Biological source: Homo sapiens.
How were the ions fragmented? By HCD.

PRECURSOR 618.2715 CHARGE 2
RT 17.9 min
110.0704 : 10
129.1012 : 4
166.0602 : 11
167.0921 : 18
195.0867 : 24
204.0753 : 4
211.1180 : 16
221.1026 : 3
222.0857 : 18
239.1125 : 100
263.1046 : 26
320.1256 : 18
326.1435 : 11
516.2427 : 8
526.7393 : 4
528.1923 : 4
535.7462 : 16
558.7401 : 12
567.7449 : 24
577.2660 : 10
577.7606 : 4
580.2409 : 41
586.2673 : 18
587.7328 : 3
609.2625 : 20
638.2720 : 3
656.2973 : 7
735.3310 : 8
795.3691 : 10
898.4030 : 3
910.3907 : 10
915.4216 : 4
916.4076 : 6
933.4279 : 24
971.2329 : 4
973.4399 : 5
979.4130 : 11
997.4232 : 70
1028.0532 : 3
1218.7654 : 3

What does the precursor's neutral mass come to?
1234.528 Da = 2 × (m/z − 1.00728).

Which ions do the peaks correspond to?
Imm-H: 110.0704
a2: 211.1180
b2-H2O: 221.1026
b2: 239.1125
y2: 263.1046
y3: 320.1256
b3: 326.1435
y5-CH4SO: 516.2427
b10-H2O²⁺: 526.7393
b10²⁺: 535.7462
y10-H2O²⁺: 558.7401
y10²⁺: 567.7449
y5: 580.2409
precursor-CH4SO²⁺: 586.2673
precursor-H2O²⁺: 609.2625
b6: 656.2973
b7-H2O: 735.3310
y7: 795.3691
b8-H2O: 898.4030
y8: 910.3907
b8: 916.4076
y9-CH4SO: 933.4279
b9: 973.4399
y9-H2O: 979.4130
y9: 997.4232

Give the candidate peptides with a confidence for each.
THSDSKPYGPM[+15.9949]
ID confidence: 0.99